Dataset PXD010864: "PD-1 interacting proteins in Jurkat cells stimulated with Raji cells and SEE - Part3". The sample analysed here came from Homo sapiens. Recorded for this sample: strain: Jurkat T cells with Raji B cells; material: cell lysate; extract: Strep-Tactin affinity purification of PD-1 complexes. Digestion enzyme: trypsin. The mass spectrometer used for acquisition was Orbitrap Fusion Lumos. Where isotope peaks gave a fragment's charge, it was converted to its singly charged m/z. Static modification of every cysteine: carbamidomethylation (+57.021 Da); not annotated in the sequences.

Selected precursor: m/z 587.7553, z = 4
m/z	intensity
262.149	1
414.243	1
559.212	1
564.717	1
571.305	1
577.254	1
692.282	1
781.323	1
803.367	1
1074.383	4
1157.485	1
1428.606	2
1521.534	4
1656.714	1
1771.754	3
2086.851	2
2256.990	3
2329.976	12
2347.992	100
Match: RVSALNSVHCEHVEDEGESR + a calcium ion in place of two protons (+37.947 Da) (site open)
Probability correct: 0.40
Neutral mass: 2346.992 Da
Annotated peaks: {"y2": 262.15, "y5": 577.25, "y6": 692.28, "y12": 1521.53, "b4": 414.24, "b12": 1428.61, "b14": 1656.71, "b15": 1771.75, "b18": 2086.85, "prec": 2347.99}